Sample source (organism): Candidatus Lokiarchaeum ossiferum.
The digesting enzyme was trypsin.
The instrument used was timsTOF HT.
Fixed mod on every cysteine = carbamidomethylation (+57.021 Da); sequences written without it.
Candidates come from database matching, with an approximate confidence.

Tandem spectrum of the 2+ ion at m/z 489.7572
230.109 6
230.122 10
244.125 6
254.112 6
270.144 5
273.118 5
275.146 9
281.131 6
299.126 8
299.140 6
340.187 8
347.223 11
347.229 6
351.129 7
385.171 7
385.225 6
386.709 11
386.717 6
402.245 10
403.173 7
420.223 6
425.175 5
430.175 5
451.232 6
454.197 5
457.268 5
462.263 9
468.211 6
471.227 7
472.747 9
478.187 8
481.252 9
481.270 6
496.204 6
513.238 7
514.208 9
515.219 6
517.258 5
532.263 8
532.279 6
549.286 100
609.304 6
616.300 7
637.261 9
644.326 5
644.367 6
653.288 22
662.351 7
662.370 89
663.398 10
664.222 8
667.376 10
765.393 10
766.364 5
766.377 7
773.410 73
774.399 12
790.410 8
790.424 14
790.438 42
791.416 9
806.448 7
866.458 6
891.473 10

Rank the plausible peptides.
STQLSDSLK (secure)

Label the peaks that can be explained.
y3 at 347.229; y5 at 549.286; y5²⁺ at 275.146; y6 at 662.370; y7 at 790.424; y8 at 891.473; b5 at 517.258; y5-NH3 at 532.263; y7-H2O²⁺ at 386.717

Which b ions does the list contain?
b5.